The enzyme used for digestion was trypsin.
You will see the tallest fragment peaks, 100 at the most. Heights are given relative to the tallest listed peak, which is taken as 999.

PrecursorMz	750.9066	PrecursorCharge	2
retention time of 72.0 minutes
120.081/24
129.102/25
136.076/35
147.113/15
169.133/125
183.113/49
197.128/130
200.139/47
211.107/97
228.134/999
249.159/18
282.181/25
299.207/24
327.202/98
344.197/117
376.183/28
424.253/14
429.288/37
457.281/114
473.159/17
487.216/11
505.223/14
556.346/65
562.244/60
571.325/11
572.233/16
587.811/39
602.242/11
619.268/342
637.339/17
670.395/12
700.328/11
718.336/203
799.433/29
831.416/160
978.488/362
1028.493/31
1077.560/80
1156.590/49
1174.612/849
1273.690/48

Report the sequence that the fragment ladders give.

Precursor: m/z 750.9066; charge: 2+; neutral mass: 1499.799 Da.

y ladder (C-terminus first), start = water + proton (19.018):
y1 147.113: +128.095 = K
y3 376.183: +229.070 = a mass that would fit D + N
y4 505.223: +129.040 = E
y5 562.244: +57.021 = G
y6 619.268: +57.024 = G
y7 718.336: +99.068 = V
y8 831.416: +113.080 = L/I
y9 978.488: +147.072 = F
y10 1077.560: +99.072 = V
y11 1174.612: +97.052 = P
y12 1273.690: +99.078 = V
Whole peptide (MH+) minus the last y ion: 227.12 = a mass that would fit L/I + N, or Q + V

With a proton (1.007) as the starting point, the b ladder from the N-terminus reads:
b2 228.134: +227.127 = a mass that would fit A + R, or L/I + N, or Q + V
b3 327.202: +99.068 = V
b4 424.253: +97.051 = P
b6 670.395: +246.142 = a mass that would fit F + V

Putting the steps together: (227.127 Da)VPVFLVGGE(229.070 Da)K. This is not a full sequence. L = Leu or Ile.

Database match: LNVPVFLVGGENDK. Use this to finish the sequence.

LN weighs 227.127, for the gap of 227.127.
ND weighs 229.070, for the gap of 229.070.
Total: 1499.798 Da calculated, 1499.799 Da from the precursor.

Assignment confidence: very strong
Fragment annotation:
- 147.113: y1
- 376.183: y3
- 505.223: y4
- 562.244: y5
- 619.268: y6
- 718.336: y7
- 831.416: y8
- 978.488: y9
- 1077.560: y10
- 1174.612: y11
- 587.811: y11 2+
- 1273.690: y12
- 637.339: y12 2+
- 228.134: b2
- 327.202: b3
- 424.253: b4
- 670.395: b6
- 129.102: y1-H2O
- 487.216: y4-H2O
- 602.242: y6-NH3
- 700.328: y7-H2O
- 1156.590: y11-H2O
- 211.107: b2-NH3
- 200.139: a2
- 299.207: a3
- 169.133: internal VP-CO
- 197.128: internal VP
- 344.197: internal PVF
- 457.281: internal PVFL
- 556.346: internal PVFLV
- 120.081: F immonium